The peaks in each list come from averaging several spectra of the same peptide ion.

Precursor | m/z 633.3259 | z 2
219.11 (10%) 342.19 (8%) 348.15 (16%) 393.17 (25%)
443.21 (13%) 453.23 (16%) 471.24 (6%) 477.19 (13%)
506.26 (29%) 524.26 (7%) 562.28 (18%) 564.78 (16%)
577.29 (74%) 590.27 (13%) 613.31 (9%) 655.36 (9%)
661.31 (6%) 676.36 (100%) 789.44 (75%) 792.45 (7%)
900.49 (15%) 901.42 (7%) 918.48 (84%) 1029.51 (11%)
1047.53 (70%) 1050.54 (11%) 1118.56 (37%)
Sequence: FAEELVALMDK (0.99)
Molecular formula: C57H92N12O18S
Monoisotopic mass: 1264.6373 Da
Matched intensity: 86%
Residues the ladder does not order: M9-K11
Labelled peaks:
y3 393.17
y4 506.26
y5 577.29
y6 676.36
y7 789.44
y8 918.48
y9 1047.53
y9++ 524.26
y10 1118.56
b2 219.11
b3 348.15
b4 477.19
b5 590.27
y9-H2O 1029.51
a5 562.28
internal ELV 342.19
internal AEEL 443.21
internal EELV 471.24

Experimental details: The sample was sourced from Zea mays. MS/MS fragmentation: CID.